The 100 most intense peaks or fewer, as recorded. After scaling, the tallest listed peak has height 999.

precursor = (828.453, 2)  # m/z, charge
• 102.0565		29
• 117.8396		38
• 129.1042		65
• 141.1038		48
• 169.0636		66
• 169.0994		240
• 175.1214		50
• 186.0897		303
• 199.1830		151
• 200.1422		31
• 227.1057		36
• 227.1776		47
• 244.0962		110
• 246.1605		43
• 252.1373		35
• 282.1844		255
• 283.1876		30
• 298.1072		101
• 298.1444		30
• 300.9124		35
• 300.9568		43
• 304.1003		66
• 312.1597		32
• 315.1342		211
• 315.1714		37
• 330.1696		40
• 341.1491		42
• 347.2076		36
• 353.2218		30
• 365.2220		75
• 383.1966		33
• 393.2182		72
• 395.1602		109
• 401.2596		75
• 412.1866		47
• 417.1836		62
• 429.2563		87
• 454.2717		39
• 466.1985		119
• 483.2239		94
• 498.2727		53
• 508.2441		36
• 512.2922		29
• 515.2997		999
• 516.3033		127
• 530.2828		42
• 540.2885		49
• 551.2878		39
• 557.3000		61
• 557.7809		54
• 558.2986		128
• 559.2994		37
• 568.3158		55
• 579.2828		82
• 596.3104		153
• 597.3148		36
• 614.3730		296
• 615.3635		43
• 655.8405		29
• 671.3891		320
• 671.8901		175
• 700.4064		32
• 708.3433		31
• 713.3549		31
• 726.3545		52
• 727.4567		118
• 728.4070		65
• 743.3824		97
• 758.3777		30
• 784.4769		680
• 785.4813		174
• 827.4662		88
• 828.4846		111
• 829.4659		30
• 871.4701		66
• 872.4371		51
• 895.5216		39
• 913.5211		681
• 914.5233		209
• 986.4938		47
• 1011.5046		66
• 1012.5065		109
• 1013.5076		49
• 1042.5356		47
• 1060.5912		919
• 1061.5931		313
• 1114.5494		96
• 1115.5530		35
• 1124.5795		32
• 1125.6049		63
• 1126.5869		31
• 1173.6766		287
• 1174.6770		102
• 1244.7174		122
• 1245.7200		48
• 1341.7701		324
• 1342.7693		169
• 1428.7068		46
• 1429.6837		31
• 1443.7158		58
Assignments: {"515.2997": "y5", "1060.5912": "y10", "913.5211": "y9", "784.4769": "y8", "1341.7701": "y13", "671.3891": "y13++", "1061.5931": "y10 13C", "186.0897": "b2", "614.3730": "y6", "1173.6766": "y11", "282.1844": "int PAL", "169.0994": "int PA", "315.1342": "b3", "914.5233": "y9 13C", "671.8901": "y13++ 13C", "785.4813": "y8 13C", "1342.7693": "y13 13C", "596.3104": "b6", "558.2986": "int PALFE", "516.3033": "y5 13C", "1244.7174": "y12", "466.1985": "b5-NH3", "727.4567": "y7", "244.0962": "int NE", "395.1602": "b4-NH3", "1174.6770": "y11 13C", "298.1072": "b3-NH3", "743.3824": "b7", "483.2239": "b5", "429.2563": "int PALF", "579.2828": "b6-NH3", "169.0636": "b2-NH3", "568.3158": "a6", "498.2727": "y5-NH3", "726.3545": "b7-NH3", "175.1214": "y1", "141.1038": "int PA-CO", "1245.7200": "y12 13C", "1042.5356": "b10", "412.1866": "b4", "246.1605": "y2", "341.1491": "int NEP", "559.2994": "int PALFE 13C", "597.3148": "b6 13C", "227.1057": "int EP", "347.2076": "y3", "1124.5795": "b11-NH3", "283.1876": "int PAL 13C", "298.1444": "int EPA", "102.0565": "Imm-E"}
Assignment: ANEPALFEGLVPATAR - 99%
PTMs: none | Chemical formula: C74H118N20O23 | Calculated monoisotopic mass: 1654.8679 Da | Explained intensity: 77% | Bond coverage: 13 of 15 | Neutral mass: 1654.891 Da | Order not fixed by the main ion series: A1-N2, P12-A13

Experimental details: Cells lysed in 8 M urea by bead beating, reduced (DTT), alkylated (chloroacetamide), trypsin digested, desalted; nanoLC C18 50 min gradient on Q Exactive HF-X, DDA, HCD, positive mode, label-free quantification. The peptides result from digestion with trypsin. The spectra come from Q Exactive HF-X, and fragmentation was by HCD.